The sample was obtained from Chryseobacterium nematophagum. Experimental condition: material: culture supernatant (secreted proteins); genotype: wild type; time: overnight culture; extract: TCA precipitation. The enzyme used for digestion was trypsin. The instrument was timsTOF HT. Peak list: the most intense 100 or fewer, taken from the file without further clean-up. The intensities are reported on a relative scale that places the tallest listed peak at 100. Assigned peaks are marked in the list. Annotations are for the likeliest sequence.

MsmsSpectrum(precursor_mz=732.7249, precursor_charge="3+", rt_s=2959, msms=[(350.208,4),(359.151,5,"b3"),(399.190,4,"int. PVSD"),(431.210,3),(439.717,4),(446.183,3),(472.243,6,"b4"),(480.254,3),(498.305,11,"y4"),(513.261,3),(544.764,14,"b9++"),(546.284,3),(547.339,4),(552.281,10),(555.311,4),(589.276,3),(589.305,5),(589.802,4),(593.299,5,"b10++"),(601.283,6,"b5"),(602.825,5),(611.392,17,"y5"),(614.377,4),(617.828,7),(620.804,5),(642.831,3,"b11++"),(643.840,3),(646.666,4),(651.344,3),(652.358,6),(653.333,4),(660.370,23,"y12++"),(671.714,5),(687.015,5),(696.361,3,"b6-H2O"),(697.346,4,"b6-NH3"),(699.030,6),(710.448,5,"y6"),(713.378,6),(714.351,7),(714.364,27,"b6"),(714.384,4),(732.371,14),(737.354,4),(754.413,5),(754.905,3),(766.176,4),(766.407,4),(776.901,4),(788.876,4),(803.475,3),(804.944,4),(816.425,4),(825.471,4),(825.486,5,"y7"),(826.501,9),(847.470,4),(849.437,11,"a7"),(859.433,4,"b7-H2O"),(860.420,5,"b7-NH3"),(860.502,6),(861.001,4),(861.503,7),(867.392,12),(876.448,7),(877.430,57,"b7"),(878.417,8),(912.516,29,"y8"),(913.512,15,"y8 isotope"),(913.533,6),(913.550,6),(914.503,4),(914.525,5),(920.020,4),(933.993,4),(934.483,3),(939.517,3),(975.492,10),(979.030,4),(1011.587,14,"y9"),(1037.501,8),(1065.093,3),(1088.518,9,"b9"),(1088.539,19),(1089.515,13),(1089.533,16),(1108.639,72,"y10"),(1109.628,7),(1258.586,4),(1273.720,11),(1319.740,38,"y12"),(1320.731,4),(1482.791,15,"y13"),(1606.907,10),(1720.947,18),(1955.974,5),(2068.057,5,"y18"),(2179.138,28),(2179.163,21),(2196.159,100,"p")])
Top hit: KDDIQ[Deamidated]LYPNPVSDVLHITK
Estimated probability: 0.99
PTMs: deamidation on Q5
Molecular formula: C99H158N24O32
Calculated monoisotopic mass: 2195.1474 Da
Error: +2.5 ppm
Share of listed intensity explained: 53%
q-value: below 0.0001
From protein: T9SS C-terminal target domain-containing protein (D1632_15930, A0A3M7L8W7)
Protein's organism: Chryseobacterium nematophagum